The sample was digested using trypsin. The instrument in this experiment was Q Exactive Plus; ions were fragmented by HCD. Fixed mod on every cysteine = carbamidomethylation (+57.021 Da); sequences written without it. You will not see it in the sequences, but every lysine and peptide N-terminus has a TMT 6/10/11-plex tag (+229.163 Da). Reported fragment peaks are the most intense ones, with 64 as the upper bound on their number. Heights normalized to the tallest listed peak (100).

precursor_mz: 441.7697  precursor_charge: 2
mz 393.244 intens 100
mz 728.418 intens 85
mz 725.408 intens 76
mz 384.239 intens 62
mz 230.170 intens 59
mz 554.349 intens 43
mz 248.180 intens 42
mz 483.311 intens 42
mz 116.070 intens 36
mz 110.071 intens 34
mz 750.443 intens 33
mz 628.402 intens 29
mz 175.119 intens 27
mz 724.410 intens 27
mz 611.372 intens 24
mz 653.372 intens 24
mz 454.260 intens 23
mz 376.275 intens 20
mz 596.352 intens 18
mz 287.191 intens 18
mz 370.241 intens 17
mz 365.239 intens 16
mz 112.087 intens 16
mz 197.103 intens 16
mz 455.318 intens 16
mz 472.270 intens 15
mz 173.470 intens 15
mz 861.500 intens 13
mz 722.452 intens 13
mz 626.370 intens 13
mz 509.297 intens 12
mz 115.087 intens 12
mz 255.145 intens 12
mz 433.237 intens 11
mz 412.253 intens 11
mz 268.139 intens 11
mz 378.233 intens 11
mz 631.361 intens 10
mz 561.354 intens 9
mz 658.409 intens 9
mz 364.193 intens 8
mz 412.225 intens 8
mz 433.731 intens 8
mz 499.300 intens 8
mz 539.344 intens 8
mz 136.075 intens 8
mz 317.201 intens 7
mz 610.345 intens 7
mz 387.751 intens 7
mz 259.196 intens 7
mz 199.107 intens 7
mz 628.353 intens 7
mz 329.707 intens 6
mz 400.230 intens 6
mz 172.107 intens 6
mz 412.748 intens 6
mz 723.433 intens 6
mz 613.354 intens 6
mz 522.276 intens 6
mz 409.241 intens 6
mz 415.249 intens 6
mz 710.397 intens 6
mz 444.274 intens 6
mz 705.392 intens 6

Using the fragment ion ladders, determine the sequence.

A precursor at m/z 441.7697 with charge 2+ means a neutral mass of 881.525 Da.

Series: y; read from: C-terminus; start: water plus a proton (19.018):
y1 116.070: +97.052 = P
y ion 400.230: +284.160 = a gap consistent with Q + R
y ion 499.300: +99.070 = V
y ion 596.352: +97.052 = P
Beyond the last y ion, up to the whole peptide (MH+): 286.18 = G with the terminal +229.16

b series, reading in from the N-terminus, initial value a proton (1.007):
b1 287.191: +286.184 = G with the terminal +229.16
b2 384.239: +97.048 = P
b3 483.311: +99.072 = V
b4 554.349: +71.038 = A
b5 611.372: +57.023 = G
Final b -> MH+ less water: 253.15 = a gap consistent with P + R

From b 611.372, y 116.070 and the neutral mass: 156.10 = R

Match: GPVAGRP, calculated mass 881.529 Da.

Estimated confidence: firm
Annotated peaks:
ion	m/z
imm. R-NH3	112.087
y_1	116.070
intact tag	230.170
y_2-NH3	255.145
a_1	259.196
b_1	287.191
b_2	384.239
y_4	400.230
a_3	455.318
b_3	483.311
y_5	499.300
b_4	554.349
y_6	596.352
b_5	611.372
b_6-NH3	750.443